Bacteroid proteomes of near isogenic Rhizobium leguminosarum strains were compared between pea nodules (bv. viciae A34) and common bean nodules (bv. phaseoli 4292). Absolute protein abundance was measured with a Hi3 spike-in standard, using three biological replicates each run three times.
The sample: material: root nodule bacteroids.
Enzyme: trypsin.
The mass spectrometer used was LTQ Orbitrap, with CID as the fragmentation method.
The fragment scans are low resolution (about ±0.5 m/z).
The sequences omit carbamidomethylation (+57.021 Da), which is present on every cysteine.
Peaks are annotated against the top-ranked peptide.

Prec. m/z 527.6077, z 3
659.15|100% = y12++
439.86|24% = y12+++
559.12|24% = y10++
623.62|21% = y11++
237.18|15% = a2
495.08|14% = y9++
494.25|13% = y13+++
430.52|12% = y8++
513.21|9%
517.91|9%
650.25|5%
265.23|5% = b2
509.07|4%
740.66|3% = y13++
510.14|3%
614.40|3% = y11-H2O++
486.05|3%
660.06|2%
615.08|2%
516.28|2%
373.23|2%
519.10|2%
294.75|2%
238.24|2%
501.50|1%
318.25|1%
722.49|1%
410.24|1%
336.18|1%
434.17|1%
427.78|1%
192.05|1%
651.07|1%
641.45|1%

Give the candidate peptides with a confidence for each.
TYAEKEAAERVASR - 99%

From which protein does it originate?
BON domain family protein (DLJ82_6249, A0A2Z4YS82, Rhizobium leguminosarum), residues 42 to 55 (other genes whose proteins hold it: 2).

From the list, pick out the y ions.
y8, y9, y10, y11, y12 and y13.

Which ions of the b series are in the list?
b2.

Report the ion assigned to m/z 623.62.
The ion at m/z 623.62 is y11++, corresponding to the last 11 residues (EKEAAERVASR), charge 2+.